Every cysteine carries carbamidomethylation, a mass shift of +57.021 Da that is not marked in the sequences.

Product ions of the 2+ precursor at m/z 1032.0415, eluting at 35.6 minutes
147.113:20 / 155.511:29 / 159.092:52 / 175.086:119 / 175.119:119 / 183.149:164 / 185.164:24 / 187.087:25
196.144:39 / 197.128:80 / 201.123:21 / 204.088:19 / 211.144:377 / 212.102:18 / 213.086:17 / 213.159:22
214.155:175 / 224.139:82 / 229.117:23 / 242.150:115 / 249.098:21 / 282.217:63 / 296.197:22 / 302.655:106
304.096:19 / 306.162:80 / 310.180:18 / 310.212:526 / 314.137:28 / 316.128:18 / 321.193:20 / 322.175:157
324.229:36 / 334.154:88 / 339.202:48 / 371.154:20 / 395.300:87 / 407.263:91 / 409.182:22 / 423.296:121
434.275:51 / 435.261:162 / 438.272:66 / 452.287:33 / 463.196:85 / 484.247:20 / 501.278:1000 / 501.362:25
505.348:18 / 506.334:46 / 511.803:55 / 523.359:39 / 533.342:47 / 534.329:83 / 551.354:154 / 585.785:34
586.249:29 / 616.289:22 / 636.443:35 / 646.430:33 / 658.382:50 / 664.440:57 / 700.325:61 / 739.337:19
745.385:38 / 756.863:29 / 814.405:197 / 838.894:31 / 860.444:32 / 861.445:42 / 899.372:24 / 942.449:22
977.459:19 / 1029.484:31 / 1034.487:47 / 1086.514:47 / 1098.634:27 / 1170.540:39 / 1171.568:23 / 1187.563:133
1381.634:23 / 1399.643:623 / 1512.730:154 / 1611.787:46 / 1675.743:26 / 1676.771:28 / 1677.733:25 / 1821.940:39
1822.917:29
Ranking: {"QLPLVLPDTGSQPTDPSAAR": "high, 99%"}
PTMs: none; Precursor mass error: -0.5 ppm; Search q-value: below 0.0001; Source protein: Expressed conserved protein (EmuJ_001061900, A0A068YKY0); Location: 363-382; Species: Echinococcus multilocularis; Observed mass: 2062.068 Da; Order not fixed by the main ion series: Q1-L2, P7-D8, S11-Q12, P13-D15, P16-A19
Fragment assignments: y1 = 175.119; y5 = 501.278; y8 = 814.405; y10 = 1029.484; y11 = 1086.514; y12 = 1187.563; y14 = 1399.643; y14(2+) = 700.325; y15 = 1512.730; y15(2+) = 756.863; y16 = 1611.787; y18 = 1821.940; b2 = 242.150; b3 = 339.202; b4 = 452.287; b5 = 551.354; b6 = 664.440; y5-17 = 484.247; y12-17 = 1170.540; y14-18 = 1381.634; b2-18 = 224.139; b3-18 = 321.193; b3-17 = 322.175; b4-18 = 434.275; b4-17 = 435.261; b5-18 = 533.342; b5-17 = 534.329; b6-18 = 646.430; a2 = 214.155; a5 = 523.359; a6 = 636.443; LP-28 internal = 183.149; LV-28 internal = 185.164; LP internal = 211.144; PD internal = 213.086; LV internal = 213.159; PLV internal = 310.212; PDT internal = 314.137; LPL internal = 324.229; PDTG internal = 371.154; LPLV internal = 423.296; PDTGSQ internal = 586.249

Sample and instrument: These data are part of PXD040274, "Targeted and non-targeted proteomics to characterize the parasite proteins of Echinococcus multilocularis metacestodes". Biological source: Echinococcus multilocularis. Recorded for this sample: material: metacestode vesicle tissue; method: nanoLC C18, Q Exactive, data-dependent label-free. The digesting enzyme was trypsin. Fragmentation | HCD.